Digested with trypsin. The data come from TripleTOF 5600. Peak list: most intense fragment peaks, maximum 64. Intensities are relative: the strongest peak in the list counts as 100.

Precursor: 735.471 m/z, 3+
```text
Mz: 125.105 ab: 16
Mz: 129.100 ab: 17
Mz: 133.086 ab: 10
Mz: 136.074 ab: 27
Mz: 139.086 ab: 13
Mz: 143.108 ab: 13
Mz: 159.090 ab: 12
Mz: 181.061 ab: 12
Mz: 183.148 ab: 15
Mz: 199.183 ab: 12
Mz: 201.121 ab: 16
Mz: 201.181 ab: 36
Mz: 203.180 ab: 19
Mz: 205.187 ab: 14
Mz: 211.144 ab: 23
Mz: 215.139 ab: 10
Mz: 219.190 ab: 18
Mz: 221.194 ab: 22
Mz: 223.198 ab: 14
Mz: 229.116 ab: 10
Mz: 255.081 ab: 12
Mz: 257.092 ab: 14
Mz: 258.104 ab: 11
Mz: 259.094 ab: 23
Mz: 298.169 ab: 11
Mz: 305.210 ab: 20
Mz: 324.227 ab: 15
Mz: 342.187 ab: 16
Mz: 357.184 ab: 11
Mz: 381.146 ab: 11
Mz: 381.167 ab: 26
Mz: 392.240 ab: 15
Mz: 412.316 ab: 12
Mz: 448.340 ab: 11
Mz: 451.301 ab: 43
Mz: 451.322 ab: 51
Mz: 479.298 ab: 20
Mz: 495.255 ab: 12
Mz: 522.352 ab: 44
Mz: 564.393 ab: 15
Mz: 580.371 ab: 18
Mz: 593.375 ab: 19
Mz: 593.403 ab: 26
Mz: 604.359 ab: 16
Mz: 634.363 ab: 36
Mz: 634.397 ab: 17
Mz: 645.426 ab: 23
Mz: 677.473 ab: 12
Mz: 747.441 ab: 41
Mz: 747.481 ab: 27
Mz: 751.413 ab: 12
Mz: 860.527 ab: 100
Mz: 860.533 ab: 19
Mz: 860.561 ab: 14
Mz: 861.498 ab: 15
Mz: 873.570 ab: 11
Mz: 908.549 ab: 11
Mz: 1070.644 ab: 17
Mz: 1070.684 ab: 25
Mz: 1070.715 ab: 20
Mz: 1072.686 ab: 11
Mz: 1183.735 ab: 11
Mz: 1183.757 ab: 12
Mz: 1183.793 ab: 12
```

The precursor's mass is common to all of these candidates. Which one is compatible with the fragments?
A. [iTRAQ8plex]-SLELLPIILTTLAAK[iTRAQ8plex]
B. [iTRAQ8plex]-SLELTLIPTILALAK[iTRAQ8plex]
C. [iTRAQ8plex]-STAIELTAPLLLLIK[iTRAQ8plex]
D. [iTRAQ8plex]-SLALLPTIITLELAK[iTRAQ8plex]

Answer A: [iTRAQ8plex]-SLELLPIILTTLAAK[iTRAQ8plex].

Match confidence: 0.99
Assigned peaks:
tag ion 305.210
internal-LLP 324.227
b1 392.240
y1 451.322
y2 522.352
y3 593.403
b3 634.363
b4 747.441
b5 860.533
y6 908.549
b7 1070.684
b8 1183.757